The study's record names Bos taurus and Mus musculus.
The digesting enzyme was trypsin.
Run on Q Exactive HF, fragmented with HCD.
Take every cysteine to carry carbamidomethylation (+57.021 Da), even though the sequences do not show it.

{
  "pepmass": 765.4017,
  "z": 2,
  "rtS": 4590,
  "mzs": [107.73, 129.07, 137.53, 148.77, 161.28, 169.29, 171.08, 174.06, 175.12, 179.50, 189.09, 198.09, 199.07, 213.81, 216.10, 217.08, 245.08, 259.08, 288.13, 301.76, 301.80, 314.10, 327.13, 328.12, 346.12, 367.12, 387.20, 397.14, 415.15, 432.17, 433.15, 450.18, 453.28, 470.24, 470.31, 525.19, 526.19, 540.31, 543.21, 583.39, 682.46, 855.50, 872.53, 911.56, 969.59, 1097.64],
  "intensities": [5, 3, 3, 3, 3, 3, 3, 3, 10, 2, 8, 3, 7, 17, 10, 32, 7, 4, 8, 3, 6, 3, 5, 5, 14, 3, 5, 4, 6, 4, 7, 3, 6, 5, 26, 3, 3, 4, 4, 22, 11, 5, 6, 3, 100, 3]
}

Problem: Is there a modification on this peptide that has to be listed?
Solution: Yes, the following: oxidation to kynurenine on W7.

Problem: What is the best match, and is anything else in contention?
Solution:
  TDESQPW[Trp->Kynurenin]VLPVVR, probability 90%

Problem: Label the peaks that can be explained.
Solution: y8 969.59; b2 217.08; y4 470.31; y5 583.39; b3 346.12; y6 682.46; y1 175.12; internal SQ 216.10; internal PW[Trp->Kynurenin] 288.13; a2 189.09; internal DE 245.08; b2-H2O 199.07; b4 433.15; b4-H2O 415.15; y4-NH3 453.28; y7 872.53; internal PW[Trp->Kynurenin]V 387.20; b3-H2O 328.12; y7-NH3 855.50; b5-H2O 543.21; y9 1097.64; internal SQ-H2O 198.09

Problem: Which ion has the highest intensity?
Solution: That peak, m/z 969.59, is y8: the last 8 residues (PWVLPVVR), charge 1+.